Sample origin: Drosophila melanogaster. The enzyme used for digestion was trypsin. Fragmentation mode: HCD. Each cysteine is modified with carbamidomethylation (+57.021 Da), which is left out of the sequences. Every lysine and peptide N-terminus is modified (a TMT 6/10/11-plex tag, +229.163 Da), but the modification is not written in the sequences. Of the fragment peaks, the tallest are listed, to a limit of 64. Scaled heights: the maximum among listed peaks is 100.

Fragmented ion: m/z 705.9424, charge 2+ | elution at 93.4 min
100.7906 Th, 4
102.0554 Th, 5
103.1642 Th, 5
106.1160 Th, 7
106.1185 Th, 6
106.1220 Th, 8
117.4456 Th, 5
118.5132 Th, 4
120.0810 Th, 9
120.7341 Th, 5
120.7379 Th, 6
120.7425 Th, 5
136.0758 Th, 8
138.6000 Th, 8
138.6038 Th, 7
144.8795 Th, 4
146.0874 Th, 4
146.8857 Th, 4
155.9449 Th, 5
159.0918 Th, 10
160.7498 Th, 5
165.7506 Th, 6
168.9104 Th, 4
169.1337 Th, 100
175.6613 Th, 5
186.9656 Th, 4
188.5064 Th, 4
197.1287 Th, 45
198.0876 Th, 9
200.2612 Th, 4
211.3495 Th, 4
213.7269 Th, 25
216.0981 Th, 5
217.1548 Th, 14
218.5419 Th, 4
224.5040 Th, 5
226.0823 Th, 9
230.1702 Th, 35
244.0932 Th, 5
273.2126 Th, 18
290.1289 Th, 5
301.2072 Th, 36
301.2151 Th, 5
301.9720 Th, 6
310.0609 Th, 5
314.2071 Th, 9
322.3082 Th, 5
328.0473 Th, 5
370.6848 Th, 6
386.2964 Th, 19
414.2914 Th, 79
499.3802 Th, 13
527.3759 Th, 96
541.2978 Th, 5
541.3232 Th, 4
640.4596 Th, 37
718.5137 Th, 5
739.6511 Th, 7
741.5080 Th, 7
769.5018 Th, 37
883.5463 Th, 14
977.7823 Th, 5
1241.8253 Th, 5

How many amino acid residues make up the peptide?
The peptide is 11 residues long.

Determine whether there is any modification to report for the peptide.
No.

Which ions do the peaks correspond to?
ion	m/z
y2 +VV	217.1548
y3 +P	314.2071
b1 +A	301.2072
b2 +L	414.2914
b3 +I	527.3759
b4 +I	640.4596
b5 +E	769.5018
b6 +N	883.5463
a1	273.2126
a2	386.2964
a3	499.3802
a5	741.5080
PV-28 internal	169.1337
PV internal	197.1287
NT-18 internal	198.0876
NT internal	216.0981
EN-18 internal	226.0823
EN internal	244.0932
E immonium	102.0554
intact tag	230.1702

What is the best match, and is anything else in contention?
ALIIENTLPVV
Probability: 99%

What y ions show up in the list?
y2 and y3.